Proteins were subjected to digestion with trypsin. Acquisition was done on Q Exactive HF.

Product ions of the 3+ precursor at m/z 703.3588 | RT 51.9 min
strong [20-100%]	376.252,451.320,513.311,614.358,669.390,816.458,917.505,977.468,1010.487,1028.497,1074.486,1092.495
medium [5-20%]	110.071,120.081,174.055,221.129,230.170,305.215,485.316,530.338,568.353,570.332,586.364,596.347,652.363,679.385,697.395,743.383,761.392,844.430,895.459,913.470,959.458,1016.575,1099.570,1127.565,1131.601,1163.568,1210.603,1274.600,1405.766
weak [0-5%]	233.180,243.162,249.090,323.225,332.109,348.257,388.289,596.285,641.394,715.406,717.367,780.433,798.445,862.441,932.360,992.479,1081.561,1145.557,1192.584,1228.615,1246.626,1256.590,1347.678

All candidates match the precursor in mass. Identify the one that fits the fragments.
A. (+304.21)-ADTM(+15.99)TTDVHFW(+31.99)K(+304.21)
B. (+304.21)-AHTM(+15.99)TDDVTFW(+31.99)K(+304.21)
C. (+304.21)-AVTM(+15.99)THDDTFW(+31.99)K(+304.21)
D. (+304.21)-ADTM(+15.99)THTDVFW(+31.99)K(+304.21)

(+304.21)-AHTM(+15.99)TDDVTFW(+31.99)K(+304.21), choice B. Count the b and y ions that match: 4 for A, 16 for B, 6 for C and 6 for D.

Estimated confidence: 0.90
Fragment assignments: y1 = 451.320, y2 = 669.390, y3 = 816.458, y4 = 917.505, y5 = 1016.575, y6 = 1131.601, y7 = 1246.626, y8 = 1347.678, b1 = 376.252, b2 = 513.311, b3 = 614.358, b4 = 761.392, b5 = 862.441, b6 = 977.468, b7 = 1092.495, b8^2 = 596.285, y2-NH3 = 652.363, y3-H2O = 798.445, y7-H2O = 1228.615, b3-H2O = 596.347, b4-CH4SO = 697.395, b4-H2O = 743.383, b5-H2O = 844.430, b6-CH4SO = 913.470, b6-H2O = 959.458, b7-CH4SO = 1028.497, b7-H2O = 1074.486, b8-CH4SO = 1127.565, b9-H2O = 1274.600, a1 = 348.257, a2 = 485.316, a3 = 586.364, int TM(+15.99) = 249.090, int TDD = 332.109, Imm-H = 110.071, Imm-F = 120.081, intact tag = 305.215